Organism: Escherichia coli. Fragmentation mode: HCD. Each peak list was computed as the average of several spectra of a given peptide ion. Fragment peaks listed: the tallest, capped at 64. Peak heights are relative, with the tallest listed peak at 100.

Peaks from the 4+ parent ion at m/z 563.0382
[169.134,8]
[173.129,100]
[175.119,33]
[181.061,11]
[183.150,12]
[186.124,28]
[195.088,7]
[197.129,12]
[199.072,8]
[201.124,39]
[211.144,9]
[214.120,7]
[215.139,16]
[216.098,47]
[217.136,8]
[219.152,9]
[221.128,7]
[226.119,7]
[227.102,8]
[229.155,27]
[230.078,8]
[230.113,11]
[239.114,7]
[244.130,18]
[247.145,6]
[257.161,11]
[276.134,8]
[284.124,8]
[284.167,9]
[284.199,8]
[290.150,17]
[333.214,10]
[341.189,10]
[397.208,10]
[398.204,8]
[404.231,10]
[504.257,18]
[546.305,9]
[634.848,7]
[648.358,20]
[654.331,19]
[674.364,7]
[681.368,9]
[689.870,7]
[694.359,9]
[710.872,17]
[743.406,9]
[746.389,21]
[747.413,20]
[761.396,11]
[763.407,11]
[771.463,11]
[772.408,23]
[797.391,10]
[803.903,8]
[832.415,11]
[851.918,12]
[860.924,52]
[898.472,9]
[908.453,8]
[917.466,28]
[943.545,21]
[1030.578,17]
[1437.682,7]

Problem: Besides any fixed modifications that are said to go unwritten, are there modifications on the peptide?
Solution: None to report.

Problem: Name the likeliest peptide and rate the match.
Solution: SLSQIGGDALNRFESGIYGHK
Confidence: very strong

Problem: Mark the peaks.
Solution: 173.129 = a2, 860.924 = y16++, 201.124 = b2, 917.466 = y17++, 746.389 = y13++, 654.331 = y11++, 504.257 = y4, 710.872 = y12++, 851.918 = y16-H2O++, 832.415 = y15++, 761.396 = y7, 398.204 = b4-H2O, 230.078 = internal GGD, 803.903 = y14++, 674.364 = y6